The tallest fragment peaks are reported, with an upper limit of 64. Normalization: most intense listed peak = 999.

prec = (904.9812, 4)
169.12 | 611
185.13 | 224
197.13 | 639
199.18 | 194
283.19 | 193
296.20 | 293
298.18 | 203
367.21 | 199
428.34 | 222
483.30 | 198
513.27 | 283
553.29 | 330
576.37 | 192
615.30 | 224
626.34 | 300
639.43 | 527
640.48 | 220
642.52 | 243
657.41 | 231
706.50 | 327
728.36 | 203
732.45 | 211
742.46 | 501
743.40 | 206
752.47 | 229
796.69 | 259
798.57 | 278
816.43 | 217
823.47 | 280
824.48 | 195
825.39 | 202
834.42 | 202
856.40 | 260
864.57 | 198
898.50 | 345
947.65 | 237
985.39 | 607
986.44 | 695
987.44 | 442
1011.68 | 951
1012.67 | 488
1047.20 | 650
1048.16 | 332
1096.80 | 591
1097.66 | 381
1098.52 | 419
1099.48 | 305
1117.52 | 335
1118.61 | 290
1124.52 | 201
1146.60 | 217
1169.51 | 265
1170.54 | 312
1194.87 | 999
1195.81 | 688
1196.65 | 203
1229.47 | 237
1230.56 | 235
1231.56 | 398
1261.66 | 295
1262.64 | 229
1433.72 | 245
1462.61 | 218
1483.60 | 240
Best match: ILDDEAAQELMPVVAGAVFTLTAHLSQAVLTEQK[+8.0142]
Assignment confidence: 99%
Other candidates: nothing close
PTMs: a heavy SILAC label on K34 | Calculated mass: 3615.8949 Da | Precursor mass error: +0.2 ppm | Protein: Nuclear pore complex protein Nup205 (NUP205, Q92621) | Position in protein: 1322-1355 | Species: Homo sapiens
Peak assignments:
| m/z | ion |
|---|---|
| 283.19 | y(2) |
| 513.27 | y(4) |
| 626.34 | y(5) |
| 1124.52 | y(10) |
| 1261.66 | y(11) |
| 1433.72 | y(13) |
| 947.65 | y(17)(2+) |
| 1047.20 | y(20)(2+) |
| 1096.80 | y(21)(2+) |
| 1146.60 | y(22)(2+) |
| 1194.87 | y(23)(2+) |
| 657.41 | b(6) |
| 728.36 | b(7) |
| 856.40 | b(8) |
| 985.39 | b(9) |
| 1098.52 | b(10) |
| 1229.47 | b(11) |
| 615.30 | b(11)(2+) |
| 798.57 | b(15)(2+) |
| 1169.51 | b(23)-18(2+) |
| 199.18 | a(2) |
| 1011.68 | y(19)(2+) or y(9) |
| 1099.48 | b(10) 13C |
| 1262.64 | y(11) 13C |

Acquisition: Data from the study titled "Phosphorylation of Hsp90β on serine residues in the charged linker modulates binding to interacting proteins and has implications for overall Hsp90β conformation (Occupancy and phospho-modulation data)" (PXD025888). Derived from Homo sapiens. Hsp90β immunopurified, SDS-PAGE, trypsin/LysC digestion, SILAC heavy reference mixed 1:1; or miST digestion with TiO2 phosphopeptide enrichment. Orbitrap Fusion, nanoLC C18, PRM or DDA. Data acquired on Orbitrap Fusion. The fragment scans are low resolution (about ±0.5 m/z).